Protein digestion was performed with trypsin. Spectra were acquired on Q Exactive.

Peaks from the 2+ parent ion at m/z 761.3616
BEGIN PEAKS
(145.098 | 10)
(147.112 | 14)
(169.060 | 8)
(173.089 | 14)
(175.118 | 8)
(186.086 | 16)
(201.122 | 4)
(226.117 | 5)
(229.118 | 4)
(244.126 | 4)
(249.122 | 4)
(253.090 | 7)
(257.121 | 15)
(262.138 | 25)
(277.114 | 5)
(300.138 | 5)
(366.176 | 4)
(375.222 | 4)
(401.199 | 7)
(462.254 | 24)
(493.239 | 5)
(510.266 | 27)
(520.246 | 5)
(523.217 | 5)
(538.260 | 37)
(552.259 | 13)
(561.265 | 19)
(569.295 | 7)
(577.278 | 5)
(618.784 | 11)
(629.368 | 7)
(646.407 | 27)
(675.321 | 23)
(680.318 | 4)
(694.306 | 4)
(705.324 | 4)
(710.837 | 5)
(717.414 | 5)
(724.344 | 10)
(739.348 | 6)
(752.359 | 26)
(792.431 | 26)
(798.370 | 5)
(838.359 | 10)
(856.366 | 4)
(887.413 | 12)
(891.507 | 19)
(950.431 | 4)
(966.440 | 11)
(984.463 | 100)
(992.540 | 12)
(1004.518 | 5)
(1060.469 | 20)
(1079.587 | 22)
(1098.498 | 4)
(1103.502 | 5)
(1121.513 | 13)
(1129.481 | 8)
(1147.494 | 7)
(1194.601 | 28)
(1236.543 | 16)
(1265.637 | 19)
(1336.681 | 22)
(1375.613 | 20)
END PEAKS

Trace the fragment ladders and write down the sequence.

The precursor is at m/z 761.3616, its charge is 2+, and its neutral mass is 1520.709 Da.

Stepping through the y ions from the C-terminus, beginning from water plus a proton (19.018):
y1 147.112: +128.094 = K
y2 262.138: +115.026 = D
y3 375.222: +113.084 = L/I
y4 462.254: +87.032 = S
y5 577.278: +115.024 = D
y6 724.344: +147.066 = F
y7 887.413: +163.069 = Y
y8 984.463: +97.050 = P
y9 1121.513: +137.050 = H
y10 1236.543: +115.030 = D
Going from the last y ion to the whole peptide (MH+): 285.17 = unidentified residues

b series from the N-terminal end, starting value H+ (1.007):
b2 173.089: +172.082 = a mass that would fit A + T
b4 401.199: +228.110 = a mass that would fit D + L/I, or E + V, or M + P
b5 538.260: +137.061 = H
b7 798.370: +260.110 = a mass that would fit L/I + M(+15.99), or P + Y
b9 1060.469: +262.099 = a mass that would fit D + F, or M + M
b10 1147.494: +87.025 = S
b12 1375.613: +228.119 = a mass that would fit D + L/I, or E + V
Beyond the last b ion, up to the whole peptide (MH+, less water): 128.09 = K

From b 173.089, y 1236.543 and the neutral mass: 113.09 = L/I

Partial sequence: (172.082 Da)LDHPYFDSLDK. Any L could be I.

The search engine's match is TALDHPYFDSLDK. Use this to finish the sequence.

TA accounts for the 172.082 gap (calc. 172.085).
Peptide mass: 1520.715 Da (calculated).

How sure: 99%
Identified fragments: 984.46 y8, 538.26 b5, 510.27 a5, 752.36 precursor-H2O 2+, 262.14 y2, 462.25 y4, 675.32 y11 2+, 1060.47 b9, 1375.61 b12, 561.27 y9 2+, 1236.54 y10, 147.11 y1, 173.09 b2, 1121.51 y9, 552.26 y9-H2O 2+, 887.41 y7, 966.44 y8-H2O, 618.78 y10 2+, 145.10 a2, 724.34 y6, 1129.48 b10-H2O, 1147.49 b10, 401.20 b4, 253.09 internal DH, 523.22 internal PYFD, 798.37 b7, 520.25 b5-H2O, 577.28 y5, 710.84 y12 2+, 1103.50 y9-H2O, 375.22 y3, 229.12 internal LD, 366.18 internal LDH, 244.13 y2-H2O, 201.12 internal SL
Likely co-fragmented peptide: GQAADSTVYNNLIR (2+), giving 175.12 y1, 186.09 b2, 257.12 b3, 629.37 y5, 792.43 y6, 1194.60 y10, 1265.64 y11, 1336.68 y12